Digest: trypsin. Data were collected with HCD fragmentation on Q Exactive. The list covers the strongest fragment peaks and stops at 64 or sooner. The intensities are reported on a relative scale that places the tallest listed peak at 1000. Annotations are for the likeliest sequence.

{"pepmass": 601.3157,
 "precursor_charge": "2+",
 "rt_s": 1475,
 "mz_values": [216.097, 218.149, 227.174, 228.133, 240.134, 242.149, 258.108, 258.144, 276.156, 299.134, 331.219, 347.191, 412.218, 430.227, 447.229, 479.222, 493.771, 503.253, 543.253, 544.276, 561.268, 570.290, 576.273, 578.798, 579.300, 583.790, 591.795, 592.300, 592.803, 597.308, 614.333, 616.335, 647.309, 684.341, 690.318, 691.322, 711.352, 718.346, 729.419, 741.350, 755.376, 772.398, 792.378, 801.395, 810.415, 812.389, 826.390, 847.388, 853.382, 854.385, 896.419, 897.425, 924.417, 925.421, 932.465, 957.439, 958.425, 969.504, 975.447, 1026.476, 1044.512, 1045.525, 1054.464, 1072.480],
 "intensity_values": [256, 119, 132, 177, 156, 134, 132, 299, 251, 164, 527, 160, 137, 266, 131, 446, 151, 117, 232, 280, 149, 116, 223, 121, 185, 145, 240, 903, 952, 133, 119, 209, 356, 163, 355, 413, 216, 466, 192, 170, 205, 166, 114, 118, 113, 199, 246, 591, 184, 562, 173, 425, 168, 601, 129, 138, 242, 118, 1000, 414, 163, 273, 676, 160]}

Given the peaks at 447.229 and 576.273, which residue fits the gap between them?
Measured gap 129.044 versus residue mass 129.043: a match to glutamate (E).

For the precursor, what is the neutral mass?
1200.617 Da. Working: subtract the proton mass 1.00728 from the m/z, then multiply by 2.

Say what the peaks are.
227.174,b2
447.229,y4
479.222,y9-18^2
576.273,y5
592.300,parent-18^2
592.803,parent-17^2
647.309,y6
718.346,y7
847.388,y8
957.439,y9-18
958.425,y9-17
975.447,y9

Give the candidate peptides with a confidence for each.
IIQEAAEQSGR - fairly high, 90%

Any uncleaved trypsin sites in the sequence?
None were missed.